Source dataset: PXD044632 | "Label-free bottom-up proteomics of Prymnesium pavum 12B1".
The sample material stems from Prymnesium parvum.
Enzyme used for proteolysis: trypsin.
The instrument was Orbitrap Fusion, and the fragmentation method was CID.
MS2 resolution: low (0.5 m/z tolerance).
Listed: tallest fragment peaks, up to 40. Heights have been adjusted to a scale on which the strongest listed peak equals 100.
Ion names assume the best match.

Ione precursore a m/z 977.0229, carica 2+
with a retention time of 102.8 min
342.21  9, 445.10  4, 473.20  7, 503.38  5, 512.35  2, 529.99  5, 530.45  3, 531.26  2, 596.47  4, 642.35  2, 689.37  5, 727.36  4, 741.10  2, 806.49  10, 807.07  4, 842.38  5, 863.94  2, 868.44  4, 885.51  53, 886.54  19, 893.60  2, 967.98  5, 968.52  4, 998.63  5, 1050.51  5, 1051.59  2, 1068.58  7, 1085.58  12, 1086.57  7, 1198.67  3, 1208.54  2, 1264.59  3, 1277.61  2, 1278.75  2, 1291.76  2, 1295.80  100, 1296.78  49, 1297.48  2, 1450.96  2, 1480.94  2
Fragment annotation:
1295.80,y13
885.51,y9
1296.78,y13 iso1
886.54,y9 iso1
1085.58,y11
806.49,y16 2+
342.21,b3
473.20,b4
1086.57,y11 iso1
689.37,y7
503.38,y5
967.98,prec-H2O 2+
998.63,y10
1050.51,b10-H2O
445.10,a4
727.36,a7
1264.59,b12
1198.67,y12
1450.96,b14
741.10,y15 2+
512.35,b5-H2O
1480.94,y15
1278.75,y13-NH3
Candidate sequences: {"[Formyl]-VVDMGKPISIPVGEGTLGR": 0.85}
Modifications: formylation on the N-terminus | Monoisotopic mass: 1952.0401 Da | Explained intensity: 85% | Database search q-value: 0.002 | Source protein: ATP synthase subunit beta (AB1Y20_021215, A0AB34JI36) | Protein positions: 101-119 | Measured neutral mass: 1952.031 Da